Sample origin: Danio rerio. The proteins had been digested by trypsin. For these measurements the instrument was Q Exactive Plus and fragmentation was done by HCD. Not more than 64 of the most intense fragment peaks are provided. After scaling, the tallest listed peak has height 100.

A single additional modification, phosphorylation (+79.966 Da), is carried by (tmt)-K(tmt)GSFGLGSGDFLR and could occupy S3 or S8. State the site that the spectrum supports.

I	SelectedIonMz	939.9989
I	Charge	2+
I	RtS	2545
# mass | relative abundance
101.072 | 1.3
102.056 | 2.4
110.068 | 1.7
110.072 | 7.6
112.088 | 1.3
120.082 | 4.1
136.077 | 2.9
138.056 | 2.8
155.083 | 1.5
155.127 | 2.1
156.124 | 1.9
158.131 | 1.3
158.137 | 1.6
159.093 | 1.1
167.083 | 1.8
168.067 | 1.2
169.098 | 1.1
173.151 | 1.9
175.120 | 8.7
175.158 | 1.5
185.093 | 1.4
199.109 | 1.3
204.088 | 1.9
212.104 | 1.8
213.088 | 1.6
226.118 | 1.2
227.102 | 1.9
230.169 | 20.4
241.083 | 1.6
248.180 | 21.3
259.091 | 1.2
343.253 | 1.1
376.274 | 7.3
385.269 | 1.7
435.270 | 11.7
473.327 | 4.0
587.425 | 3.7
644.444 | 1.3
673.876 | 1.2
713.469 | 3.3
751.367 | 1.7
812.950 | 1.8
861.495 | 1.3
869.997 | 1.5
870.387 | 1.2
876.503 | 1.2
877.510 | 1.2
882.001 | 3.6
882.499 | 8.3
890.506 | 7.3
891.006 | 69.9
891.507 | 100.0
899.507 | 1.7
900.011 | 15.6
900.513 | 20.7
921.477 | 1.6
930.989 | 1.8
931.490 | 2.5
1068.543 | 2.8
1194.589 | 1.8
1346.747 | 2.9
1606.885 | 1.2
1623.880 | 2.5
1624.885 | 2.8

The modification is located at S3, i.e. (tmt)-K(tmt)GS(ph)FGLGSGDFLR. The evidence from y7+ at 751.367, y9+ at 921.477 and y10+ at 1068.543 fits S3 and not S8.

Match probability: 0.99
Assigned peaks: y1+ 175.12, y3+ 435.27, y7+ 751.37, y9+ 921.48, y10+ 1068.54, b1+ 587.43, b2+ 644.44, y12-H3PO4+ 1194.59, b3-H3PO4+ 713.47, b10-H3PO4+ 1346.75, b10-H3PO4++ 673.88, b12-H3PO4+ 1606.89, parent-H3PO4++ 891.01, parent-H2O++ 930.99, parent-NH3++ 931.49, imm F 120.08, intact tag 230.17, parent-H3PO4++ iso1 891.51